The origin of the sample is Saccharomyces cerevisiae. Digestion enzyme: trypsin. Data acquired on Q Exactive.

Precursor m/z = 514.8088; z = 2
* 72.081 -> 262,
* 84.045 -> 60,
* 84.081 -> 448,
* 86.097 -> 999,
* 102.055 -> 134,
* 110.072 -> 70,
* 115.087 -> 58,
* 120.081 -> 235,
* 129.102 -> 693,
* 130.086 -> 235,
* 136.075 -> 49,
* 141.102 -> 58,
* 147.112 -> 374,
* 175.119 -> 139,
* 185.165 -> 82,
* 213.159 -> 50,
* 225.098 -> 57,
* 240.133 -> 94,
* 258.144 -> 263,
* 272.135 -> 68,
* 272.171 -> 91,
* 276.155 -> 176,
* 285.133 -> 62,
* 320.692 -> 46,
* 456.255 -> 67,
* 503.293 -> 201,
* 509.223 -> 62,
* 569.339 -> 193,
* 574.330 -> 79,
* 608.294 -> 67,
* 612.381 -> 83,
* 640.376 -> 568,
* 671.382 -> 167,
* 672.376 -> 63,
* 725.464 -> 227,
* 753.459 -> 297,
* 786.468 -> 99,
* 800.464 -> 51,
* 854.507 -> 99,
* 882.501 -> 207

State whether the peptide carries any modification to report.
No, none to report.

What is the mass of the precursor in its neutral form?
The neutral mass is 1027.603 Da, from (m/z − 1.00728) × 2.

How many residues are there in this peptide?
9 amino acid residues.

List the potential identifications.
RDALIAIEK
Reliability: near certain, 99%
Not ruled out: -

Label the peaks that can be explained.
84.045: immonium E-H2O | 84.081: immonium K-NH3 | 86.097: immonium L/I | 102.055: immonium E | 129.102: y1-H2O | 130.086: y1-NH3 | 147.112: y1 | 258.144: y2-H2O | 272.135: b2 | 276.155: y2 | 320.692: b6 2+ | 456.255: b4 | 569.339: b5 | 612.381: a6 | 640.376: b6 | 725.464: a7 | 753.459: b7 | 854.507: a8 | 882.501: b8

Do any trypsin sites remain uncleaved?
The missed-cleavage count is 1, with no cut after R1.

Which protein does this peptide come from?
Leucine--tRNA ligase, cytoplasmic (CDC60, P26637), residues 13 to 21.

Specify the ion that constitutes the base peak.
m/z 86.097: immonium L/I, the immonium ion of leucine or isoleucine.